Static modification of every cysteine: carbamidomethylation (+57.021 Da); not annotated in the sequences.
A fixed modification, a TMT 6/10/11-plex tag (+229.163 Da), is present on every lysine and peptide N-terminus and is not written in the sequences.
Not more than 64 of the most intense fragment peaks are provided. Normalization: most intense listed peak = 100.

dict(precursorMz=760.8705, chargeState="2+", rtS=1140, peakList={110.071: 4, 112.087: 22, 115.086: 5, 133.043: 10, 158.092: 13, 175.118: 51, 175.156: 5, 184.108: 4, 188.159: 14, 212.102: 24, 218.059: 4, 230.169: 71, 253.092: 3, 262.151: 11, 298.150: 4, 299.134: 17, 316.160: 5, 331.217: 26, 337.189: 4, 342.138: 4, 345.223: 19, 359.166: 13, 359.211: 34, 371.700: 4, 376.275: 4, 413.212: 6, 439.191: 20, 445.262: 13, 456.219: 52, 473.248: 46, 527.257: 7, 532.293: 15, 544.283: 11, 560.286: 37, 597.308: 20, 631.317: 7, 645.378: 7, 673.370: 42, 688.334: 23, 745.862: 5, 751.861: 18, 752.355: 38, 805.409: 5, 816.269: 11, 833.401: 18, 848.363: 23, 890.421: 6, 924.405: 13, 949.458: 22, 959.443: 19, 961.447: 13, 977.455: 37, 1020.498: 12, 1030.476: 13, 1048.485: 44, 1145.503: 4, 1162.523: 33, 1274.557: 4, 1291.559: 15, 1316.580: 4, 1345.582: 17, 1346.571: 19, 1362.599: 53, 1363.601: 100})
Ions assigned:
  175.118 y1 +R
  262.151 y2 +S
  544.283 y5 +APN
  631.317 y6 +S
  316.160 y6^2
  688.334 y7 +G
  848.363 y8 +C
  961.447 y9 +L
  1162.523 y11 +NS
  359.211 b1 +E
  560.286 b3 +NS
  673.370 b4 +L
  833.401 b5 +C
  890.421 b6 +G
  977.455 b7 +S
  1048.485 b8 +A
  158.092 y1-NH3
  359.166 y3-NH3
  456.219 y4-NH3
  527.257 y5-NH3
  1145.503 y11-NH3
  959.443 b7-H2O
  1030.476 b8-H2O
  331.217 a1
  445.262 a2
  532.293 a3
  645.378 a4
  805.409 a5
  949.458 a7
  1020.498 a8
  751.861 precursor-H2O^2
  752.355 precursor-NH3^2
  184.108 PN-CO internal
  212.102 PN internal
  218.059 CG internal
  299.134 PNS internal
  112.087 immonium R-NH3
  133.043 immonium C(cam)
  230.169 intact tag
Candidates, best first:
1. ENSLCGSAPNSR: 99%
Chemical formula: C57[13C]4H102N19[15N]O23S | Calculated monoisotopic mass: 1519.7252 Da | Precursor mass error: +0.8 ppm | Matched intensity: 67% | Backbone bonds with an ion: 9 of 11 | Protein: DNA excision repair protein ERCC-6-like (ERCC6L, Q2NKX8) | Location: 978-989 | Order not fixed by the main ion series: N2-S3, P9-N10

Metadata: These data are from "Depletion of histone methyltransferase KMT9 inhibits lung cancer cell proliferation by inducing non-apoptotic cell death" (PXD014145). In terms of species, the sample is from Homo sapiens. Experimental condition: strain: A549; material: cells; time: 3 days after transfection; medium: DMEM with 10% fetal calf serum; mixed conditions: siControl and siKMT9alpha knock-down, 4 replicates each. Digested with trypsin. Instrument = Q Exactive; fragmentation = HCD.